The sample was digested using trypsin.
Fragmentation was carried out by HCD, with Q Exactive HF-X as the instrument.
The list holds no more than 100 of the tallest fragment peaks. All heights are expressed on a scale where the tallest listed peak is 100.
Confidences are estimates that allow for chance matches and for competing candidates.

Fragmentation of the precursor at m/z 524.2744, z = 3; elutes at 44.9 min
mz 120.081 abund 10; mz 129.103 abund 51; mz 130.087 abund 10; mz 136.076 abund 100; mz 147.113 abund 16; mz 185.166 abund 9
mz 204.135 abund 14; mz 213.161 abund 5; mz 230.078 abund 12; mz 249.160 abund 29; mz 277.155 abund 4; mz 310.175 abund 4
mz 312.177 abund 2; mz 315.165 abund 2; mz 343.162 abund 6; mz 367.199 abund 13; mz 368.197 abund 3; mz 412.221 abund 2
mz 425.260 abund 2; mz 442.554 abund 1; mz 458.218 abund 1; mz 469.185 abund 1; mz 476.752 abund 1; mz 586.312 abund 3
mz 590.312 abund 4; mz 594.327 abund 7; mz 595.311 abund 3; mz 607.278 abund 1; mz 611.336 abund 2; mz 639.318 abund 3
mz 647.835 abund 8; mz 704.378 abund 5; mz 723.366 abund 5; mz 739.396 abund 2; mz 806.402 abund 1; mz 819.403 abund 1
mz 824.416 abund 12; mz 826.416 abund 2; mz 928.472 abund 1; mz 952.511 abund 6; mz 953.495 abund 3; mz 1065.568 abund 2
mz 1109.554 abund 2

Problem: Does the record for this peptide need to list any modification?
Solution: None.

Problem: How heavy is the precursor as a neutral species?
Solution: It is 1569.801 Da, since (m/z − 1.00728) × 3 gives that value.

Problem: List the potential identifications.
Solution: {"YLDNLKTEGGIYGK": 0.99}

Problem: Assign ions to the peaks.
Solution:
- y1, 147.113
- y2, 204.135
- y3, 367.199
- y6, 594.327
- y7, 723.366
- y8, 824.416
- y9, 952.511
- y12++, 647.835
- y13++, 704.378
- b2, 277.155
- y1-H2O, 129.103
- y1-NH3, 130.087
- y8-H2O, 806.402
- y12-NH3++, 639.318
- a2, 249.160
- int. DN, 230.078
- int. LDN, 343.162
- imm Y, 136.076

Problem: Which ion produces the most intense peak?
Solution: m/z 136.076 is assigned as imm Y, that is, the immonium ion of tyrosine.

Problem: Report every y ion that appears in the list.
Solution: y1, y2, y3, y6, y7, y8, y9, y12 and y13.

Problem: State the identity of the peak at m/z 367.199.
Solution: It is y3 at m/z 367.199: the last 3 residues (YGK), charge 1+.

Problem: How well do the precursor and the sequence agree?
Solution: By calculation the m/z is 524.2752, which means an error of -1.6 ppm.